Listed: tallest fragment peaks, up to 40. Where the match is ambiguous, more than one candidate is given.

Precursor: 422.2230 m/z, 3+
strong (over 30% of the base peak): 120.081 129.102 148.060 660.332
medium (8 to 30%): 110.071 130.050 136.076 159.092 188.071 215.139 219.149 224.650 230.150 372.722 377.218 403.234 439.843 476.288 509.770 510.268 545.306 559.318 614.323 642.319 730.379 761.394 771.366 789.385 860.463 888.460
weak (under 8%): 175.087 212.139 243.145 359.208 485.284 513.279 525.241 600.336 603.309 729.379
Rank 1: TKFVEGAREVE
Match confidence: confident
Next best: -
Elemental formula: C55H89N15O19
Calculated monoisotopic mass: 1263.6459 Da
Share of listed intensity explained: 41%
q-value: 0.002
Source protein: Carbamoyl-phosphate synthase [ammonia], mitochondrial (CPS1, P31327)
Organism: Homo sapiens
Order not fixed by the main ion series: T1-K2, A7-E9
Peaks accounted for:
y6 660.332
immonium F 120.081
y1 148.060
y1-H2O 130.050
y6-H2O 642.319
b2 230.150
y7-H2O 771.366
b4 476.288
b3 377.218
b9^2 isotope 510.268
b9^2 509.770
b2-H2O 212.139
y5 603.309
b3-H2O 359.208

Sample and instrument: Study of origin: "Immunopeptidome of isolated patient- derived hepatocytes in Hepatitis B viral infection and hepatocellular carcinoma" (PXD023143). Biological source: Homo sapiens. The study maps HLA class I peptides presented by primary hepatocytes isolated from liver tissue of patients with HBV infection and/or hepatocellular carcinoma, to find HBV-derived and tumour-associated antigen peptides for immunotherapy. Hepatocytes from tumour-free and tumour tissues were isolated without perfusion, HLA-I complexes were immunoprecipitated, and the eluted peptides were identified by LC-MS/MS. The peptides were measured without protease digestion. Mass spectrometer: Orbitrap Fusion Lumos. Fragmentation method: HCD.